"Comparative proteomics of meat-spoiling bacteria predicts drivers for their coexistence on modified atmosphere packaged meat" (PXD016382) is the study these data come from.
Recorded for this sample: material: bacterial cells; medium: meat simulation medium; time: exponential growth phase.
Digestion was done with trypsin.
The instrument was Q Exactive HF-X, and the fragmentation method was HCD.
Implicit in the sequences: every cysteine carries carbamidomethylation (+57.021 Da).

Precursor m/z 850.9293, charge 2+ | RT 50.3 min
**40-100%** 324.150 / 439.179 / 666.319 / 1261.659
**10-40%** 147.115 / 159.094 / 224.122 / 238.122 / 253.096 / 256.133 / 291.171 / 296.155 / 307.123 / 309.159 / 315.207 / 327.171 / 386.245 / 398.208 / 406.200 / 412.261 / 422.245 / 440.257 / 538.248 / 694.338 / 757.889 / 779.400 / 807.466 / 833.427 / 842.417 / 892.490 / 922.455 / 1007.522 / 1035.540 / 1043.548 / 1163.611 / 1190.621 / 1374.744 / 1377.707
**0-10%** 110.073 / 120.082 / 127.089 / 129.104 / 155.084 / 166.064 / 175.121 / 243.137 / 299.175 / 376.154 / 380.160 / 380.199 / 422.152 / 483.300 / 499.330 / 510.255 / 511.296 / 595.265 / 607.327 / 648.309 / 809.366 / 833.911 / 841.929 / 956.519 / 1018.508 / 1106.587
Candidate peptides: {"WHDVGVDILPYDGSK": "99%"}
PTMs: none | Elemental formula: C78H113N19O24 | Calculated monoisotopic mass: 1699.8206 Da | Error: +13.8 ppm | Explained intensity: 57% | Cleavages seen: 12 of 14 | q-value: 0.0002 | Stretches of unproven order: P10-Y11, G13-S14
Peak identities: 110.07 immonium H, 129.10 y1-H2O, 147.12 y1, 159.09 immonium W, 253.10 int HD, 291.17 y3, 296.16 a2, 324.15 b2, 376.15 int PYD, 406.20 y4, 439.18 b3, 510.26 a4, 538.25 b4, 595.27 b5, 648.31 y6-H2O, 666.32 y6, 694.34 b6, 757.89 y14^2, 779.40 y7, 809.37 b7, 841.93 parent-H2O^2, 842.42 parent-NH3^2, 892.49 y8, 922.46 b8, 1007.52 y9, 1035.54 b9, 1106.59 y10, 1163.61 y11, 1377.71 y13
Apparently also in the isolation window: GPTAIAFSNEDVIAPAK, 2+, precursor 850.96. Ions: 155.08 b2, 256.13 b3, 315.21 y3, 327.17 b4, 386.25 y4, 440.26 b5, 499.33 y5, 511.30 b6, 956.52 y9, 1043.55 y10, 1190.62 y11, 1261.66 y12, 1374.74 y13